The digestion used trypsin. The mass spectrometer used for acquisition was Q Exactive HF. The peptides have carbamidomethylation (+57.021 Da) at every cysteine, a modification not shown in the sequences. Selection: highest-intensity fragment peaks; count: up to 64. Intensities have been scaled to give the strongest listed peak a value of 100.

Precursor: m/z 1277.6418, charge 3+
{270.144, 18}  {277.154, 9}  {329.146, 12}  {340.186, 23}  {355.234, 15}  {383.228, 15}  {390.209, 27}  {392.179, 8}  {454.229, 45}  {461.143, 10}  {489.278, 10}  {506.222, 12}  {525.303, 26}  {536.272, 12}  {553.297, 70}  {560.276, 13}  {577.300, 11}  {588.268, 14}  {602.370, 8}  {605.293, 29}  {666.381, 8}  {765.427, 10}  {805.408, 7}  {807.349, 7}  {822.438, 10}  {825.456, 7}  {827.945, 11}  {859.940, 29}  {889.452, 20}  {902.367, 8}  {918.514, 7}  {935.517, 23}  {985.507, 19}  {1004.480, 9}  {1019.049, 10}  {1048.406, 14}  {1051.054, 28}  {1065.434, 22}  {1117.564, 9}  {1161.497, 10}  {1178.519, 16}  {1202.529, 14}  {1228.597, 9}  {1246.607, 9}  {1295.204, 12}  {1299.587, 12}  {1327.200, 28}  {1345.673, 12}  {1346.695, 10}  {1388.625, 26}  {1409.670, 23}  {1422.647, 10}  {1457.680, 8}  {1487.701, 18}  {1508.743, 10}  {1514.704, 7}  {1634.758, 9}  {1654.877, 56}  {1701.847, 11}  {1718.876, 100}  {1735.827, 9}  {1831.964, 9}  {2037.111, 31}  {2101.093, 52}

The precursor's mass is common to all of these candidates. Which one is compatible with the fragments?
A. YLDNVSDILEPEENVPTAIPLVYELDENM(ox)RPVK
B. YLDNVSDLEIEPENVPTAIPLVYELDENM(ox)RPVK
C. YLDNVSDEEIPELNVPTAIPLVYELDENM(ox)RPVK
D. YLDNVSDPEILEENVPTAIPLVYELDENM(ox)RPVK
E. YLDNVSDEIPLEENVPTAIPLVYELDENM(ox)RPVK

C, sequence YLDNVSDEEIPELNVPTAIPLVYELDENM(ox)RPVK. Tally of matched b and y ions: 16 for A, 16 for B, 19 for C, 16 for D and 16 for E.

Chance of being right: 99%
Identified fragments: {"int(PTA)": 270.144, "b2": 277.154, "int(DNV)": 329.146, "int(EIP)": 340.186, "int(PTAI)": 383.228, "b3": 392.179, "int(PELN)": 454.229, "b4": 506.222, "int(PELNV)": 553.297, "a5": 577.300, "b5-NH3": 588.268, "b5": 605.293, "b7": 807.349, "y7-CH4SO": 825.456, "y14-CH4SO^2+": 827.945, "y14^2+": 859.940, "y7": 889.452, "y8": 1004.480, "y18-CH4SO^2+": 1019.049, "b9-NH3": 1048.406, "y18^2+": 1051.054, "b9": 1065.434, "y9": 1117.564, "b10-NH3": 1161.497, "b10": 1178.519, "y10-H2O": 1228.597, "y10": 1246.607, "y23-CH4SO^2+": 1295.204, "y23^2+": 1327.200, "y11-CH4SO": 1345.673, "y11": 1409.670, "y12": 1508.743, "y14-CH4SO": 1654.877, "y14-NH3": 1701.847, "y14": 1718.876, "b30-H2O^2+": 1735.827, "y15": 1831.964, "y18": 2101.093}